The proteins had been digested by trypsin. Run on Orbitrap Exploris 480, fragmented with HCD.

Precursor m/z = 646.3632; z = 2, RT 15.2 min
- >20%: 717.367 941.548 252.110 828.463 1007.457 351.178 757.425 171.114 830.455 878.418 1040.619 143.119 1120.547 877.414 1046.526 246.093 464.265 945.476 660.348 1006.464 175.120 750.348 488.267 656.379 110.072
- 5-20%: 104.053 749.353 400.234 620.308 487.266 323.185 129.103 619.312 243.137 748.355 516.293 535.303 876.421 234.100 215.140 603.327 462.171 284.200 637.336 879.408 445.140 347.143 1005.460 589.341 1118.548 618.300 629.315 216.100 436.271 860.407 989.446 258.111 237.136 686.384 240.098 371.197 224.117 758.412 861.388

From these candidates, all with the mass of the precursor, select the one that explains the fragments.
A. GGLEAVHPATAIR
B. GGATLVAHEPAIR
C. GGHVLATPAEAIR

C, sequence GGHVLATPAEAIR. Counting the matched b and y ions gives 2 for A, 2 for B and 11 for C.

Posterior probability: 0.99
Identified fragments:
m/z 941.548: y9
m/z 252.110: b3
m/z 828.463: y8
m/z 351.178: b4
m/z 757.425: y7
m/z 1040.619: y10
m/z 464.265: b5
m/z 175.120: y1
m/z 656.379: y6
m/z 110.072: imm H
m/z 323.185: a4
m/z 535.303: b6
m/z 234.100: b3-H2O
m/z 284.200: int(VLA)
m/z 589.341: y11^2
m/z 436.271: a5
m/z 224.117: a3
Likely interfering peptide: MNTDLGGSGGNLR [z=2] - b2 246.093, b3 347.143, b4 462.171, y5 516.293, y6 603.327, y7 660.348, y8 717.367, y9 830.455, y10 945.476, y11 1046.526